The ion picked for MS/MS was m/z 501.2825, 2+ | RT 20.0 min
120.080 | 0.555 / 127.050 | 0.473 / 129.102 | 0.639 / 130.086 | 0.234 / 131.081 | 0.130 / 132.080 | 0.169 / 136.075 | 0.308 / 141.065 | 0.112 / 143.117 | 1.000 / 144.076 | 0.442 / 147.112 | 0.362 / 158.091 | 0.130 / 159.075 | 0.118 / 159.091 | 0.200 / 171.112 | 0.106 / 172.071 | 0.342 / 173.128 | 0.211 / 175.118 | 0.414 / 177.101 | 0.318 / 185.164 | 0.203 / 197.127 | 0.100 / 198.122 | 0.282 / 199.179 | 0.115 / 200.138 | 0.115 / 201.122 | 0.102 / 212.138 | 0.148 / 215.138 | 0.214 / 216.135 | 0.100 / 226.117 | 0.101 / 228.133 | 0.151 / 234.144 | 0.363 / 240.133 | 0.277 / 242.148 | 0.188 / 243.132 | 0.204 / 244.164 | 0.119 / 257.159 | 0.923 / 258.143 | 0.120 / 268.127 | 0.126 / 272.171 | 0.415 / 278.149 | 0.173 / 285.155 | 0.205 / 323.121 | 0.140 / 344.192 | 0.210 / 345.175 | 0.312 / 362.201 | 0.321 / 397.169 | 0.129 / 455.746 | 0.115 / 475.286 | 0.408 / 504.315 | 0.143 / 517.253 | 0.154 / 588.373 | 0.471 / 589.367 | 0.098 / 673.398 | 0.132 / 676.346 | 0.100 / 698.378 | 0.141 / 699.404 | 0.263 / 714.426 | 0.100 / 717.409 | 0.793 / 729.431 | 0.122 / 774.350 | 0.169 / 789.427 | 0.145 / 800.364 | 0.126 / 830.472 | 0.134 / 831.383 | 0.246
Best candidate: [+57.0215]-NLELLQSK
Confidence: 80%
Fragment annotation:
a2	257.159
y6	717.409
y1-H2O	129.102
y5	588.373
a1	144.076
y4	475.286
y2	234.144
y1	147.112
b1	172.071
y3	362.201
y3-NH3	345.175
y6-H2O	699.404
y1-NH3	130.086
y3-H2O	344.192
b2	285.155
b3-NH3	397.169
b2-NH3	268.127
y2-H2O	216.135

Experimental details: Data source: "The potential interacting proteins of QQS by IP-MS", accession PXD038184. The analysed material came from Arabidopsis thaliana. Sample details: material: anthers; time: flower stage 12-15; extract: immunoprecipitate. Digestion enzyme: trypsin. Instrument: LTQ; fragmentation: HCD.